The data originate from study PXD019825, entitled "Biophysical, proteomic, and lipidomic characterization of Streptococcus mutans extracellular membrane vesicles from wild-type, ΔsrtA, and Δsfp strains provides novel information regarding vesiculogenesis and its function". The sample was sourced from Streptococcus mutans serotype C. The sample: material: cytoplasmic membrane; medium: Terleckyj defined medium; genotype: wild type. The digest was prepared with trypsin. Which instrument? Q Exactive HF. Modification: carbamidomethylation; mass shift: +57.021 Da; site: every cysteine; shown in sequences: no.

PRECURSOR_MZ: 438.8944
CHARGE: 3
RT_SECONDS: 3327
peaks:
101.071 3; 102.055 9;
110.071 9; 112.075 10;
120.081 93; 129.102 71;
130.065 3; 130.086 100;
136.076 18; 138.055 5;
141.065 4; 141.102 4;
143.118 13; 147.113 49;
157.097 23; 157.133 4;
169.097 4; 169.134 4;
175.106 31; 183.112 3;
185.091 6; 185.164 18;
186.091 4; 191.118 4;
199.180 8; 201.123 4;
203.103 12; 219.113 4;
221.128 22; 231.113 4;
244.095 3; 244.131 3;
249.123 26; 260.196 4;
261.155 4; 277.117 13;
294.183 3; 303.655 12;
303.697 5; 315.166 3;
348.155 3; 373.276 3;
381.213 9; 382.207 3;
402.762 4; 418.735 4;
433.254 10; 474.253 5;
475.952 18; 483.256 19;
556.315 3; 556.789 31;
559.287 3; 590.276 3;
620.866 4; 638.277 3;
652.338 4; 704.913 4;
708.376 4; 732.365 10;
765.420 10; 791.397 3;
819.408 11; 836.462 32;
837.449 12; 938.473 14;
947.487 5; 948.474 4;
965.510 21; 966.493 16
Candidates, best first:
  TTFEAIRDSFK | 0.99
Mass error: -0.1 ppm
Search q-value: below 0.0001
Protein: Chromosome partition protein Smc (smc, A0AAX1K2Y6)
Residues: 1029-1039
Organism: Streptococcus mutans
Peak identities:
| m/z | ion |
|---|---|
| 130.09 | y1-NH3 |
| 120.08 | imm. F |
| 129.10 | y1-H2O |
| 147.11 | y1 |
| 836.46 | y7 |
| 175.11 | a2 |
| 556.79 | y9++ |
| 249.12 | internal TF |
| 221.13 | internal TF-CO |
| 965.51 | y8 |
| 483.26 | y8++ |
| 277.12 | internal FE |
| 203.10 | b2 |
| 765.42 | y6 |
| 102.06 | imm. E |
| 381.21 | y3 |
| 185.09 | b2-H2O |
| 474.25 | y8-H2O++ |
| 947.49 | y8-H2O |
| 948.47 | y8-NH3 |
| 231.11 | internal TF-H2O |
| 418.74 | y7++ |
| 652.34 | y5 |
| 348.16 | internal FEA |
| 294.18 | y2 |